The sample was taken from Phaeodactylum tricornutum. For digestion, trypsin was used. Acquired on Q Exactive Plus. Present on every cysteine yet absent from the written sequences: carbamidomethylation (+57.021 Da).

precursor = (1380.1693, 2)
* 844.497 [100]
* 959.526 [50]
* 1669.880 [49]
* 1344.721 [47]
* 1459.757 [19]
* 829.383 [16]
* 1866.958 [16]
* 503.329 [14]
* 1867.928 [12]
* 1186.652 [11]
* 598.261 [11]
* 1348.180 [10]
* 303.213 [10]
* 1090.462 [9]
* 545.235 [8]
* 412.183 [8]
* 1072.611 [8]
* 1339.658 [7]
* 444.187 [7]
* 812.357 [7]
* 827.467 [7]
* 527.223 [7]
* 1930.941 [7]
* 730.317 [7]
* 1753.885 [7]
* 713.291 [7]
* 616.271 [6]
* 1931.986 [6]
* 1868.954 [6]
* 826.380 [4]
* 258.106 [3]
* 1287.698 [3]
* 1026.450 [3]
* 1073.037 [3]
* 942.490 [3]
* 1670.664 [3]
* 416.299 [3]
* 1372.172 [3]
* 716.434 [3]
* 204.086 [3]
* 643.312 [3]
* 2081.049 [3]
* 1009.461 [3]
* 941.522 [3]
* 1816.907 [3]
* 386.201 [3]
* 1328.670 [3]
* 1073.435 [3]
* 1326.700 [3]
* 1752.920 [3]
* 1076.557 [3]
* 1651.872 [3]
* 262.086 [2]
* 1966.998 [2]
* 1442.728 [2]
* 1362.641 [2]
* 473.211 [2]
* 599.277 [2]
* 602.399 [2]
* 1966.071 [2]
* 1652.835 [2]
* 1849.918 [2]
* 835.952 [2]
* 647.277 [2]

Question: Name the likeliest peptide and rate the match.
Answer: DAAWTANVNM(+15.99)PIDGTNIN(+0.98)GANVSIKR
Certainty: 99%
Alternative assignments: none found

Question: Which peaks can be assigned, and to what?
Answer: 258.106 [b3] | 262.086 [internal-NM(+15.99)] | 303.213 [y2] | 386.201 [internal-TANV] | 416.299 [y3] | 444.187 [b4] | 473.211 [internal-WTAN] | 503.329 [y4] | 527.223 [b5-H2O] | 545.235 [b5] | 598.261 [b6-H2O] | 602.399 [y5] | 616.271 [b6] | 713.291 [b7-NH3] | 716.434 [y6] | 730.317 [b7] | 812.357 [b8-NH3] | 827.467 [y8-NH3] | 829.383 [b8] | 844.497 [y8] | 941.522 [y9-H2O] | 942.490 [y9-NH3] | 959.526 [y9] | 1072.611 [y10] | 1073.435 [b10-NH3] | 1090.462 [b10] | 1186.652 [y11] | 1287.698 [y12] | 1326.700 [y13-H2O] | 1344.721 [y13] | 1348.180 [parent-CH4SO 2+] | 1442.728 [y14-NH3] | 1459.757 [y14] | 1651.872 [y16-H2O] | 1669.880 [y16] | 1752.920 [y17-CH4SO] | 1816.907 [y17] | 1866.958 [y18-CH4SO]